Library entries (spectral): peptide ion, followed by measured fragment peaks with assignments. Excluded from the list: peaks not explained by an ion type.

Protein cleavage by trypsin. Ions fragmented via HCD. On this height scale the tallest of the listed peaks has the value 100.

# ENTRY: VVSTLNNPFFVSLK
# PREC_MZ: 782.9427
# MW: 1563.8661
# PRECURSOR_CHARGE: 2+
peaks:
120.081/55 [imm(F)]
129.102/84 [y1-H2O]
130.086/35 [y1-NH3]
147.113/58 [y1]
171.149/100 [a2]
199.144/59 [b2]
347.229/44 [y3]
593.365/24 [y5]
837.487/83 [y7]
951.536/29 [y8]
1065.576/46 [y9]
1366.736/42 [y12]
//
P(correct): 99%

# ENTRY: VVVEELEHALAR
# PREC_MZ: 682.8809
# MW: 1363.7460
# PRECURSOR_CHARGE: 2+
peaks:
110.071/38 [imm(H)]
171.149/97 [a2]
175.119/63 [y1]
199.144/82 [b2]
567.337/44 [y5]
583.812/45 [y10++]
696.380/37 [y6]
809.464/39 [y7]
938.507/51 [y8]
1067.549/86 [y9]
1166.618/100 [y10]
//
P(correct): 99%

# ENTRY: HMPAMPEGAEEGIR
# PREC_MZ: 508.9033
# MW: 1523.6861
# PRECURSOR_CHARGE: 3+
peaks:
101.071/5 [GA-CO internal]
102.055/9 [imm(E)]
104.053/34 [imm(M)]
110.071/33 [imm(H)]
129.066/4 [GA internal]
158.093/5 [y1-NH3]
169.097/10 [PA internal]
175.119/24 [y1]
199.108/29 [PE-CO internal]
227.103/27 [PE internal]
241.112/15 [a2]
269.107/100 [b2]
284.125/15 [PEG internal]
300.137/11 [MPA internal]
328.198/4 [y3-NH3]
345.225/26 [y3]
409.202/8 [a4]
437.197/60 [b4]
456.256/4 [y4-H2O]
470.231/10 [y9-H2O++]
474.267/26 [y4]
479.236/20 [y9++]
540.244/11 [a5]
568.237/66 [b5]
585.299/5 [y5-H2O]
603.310/27 [y5]
674.348/20 [y6]
731.369/94 [y7]
842.402/21 [y8-H2O]
851.354/6 [b8]
860.412/47 [y8]
957.465/34 [y9]
//
P(correct): 99%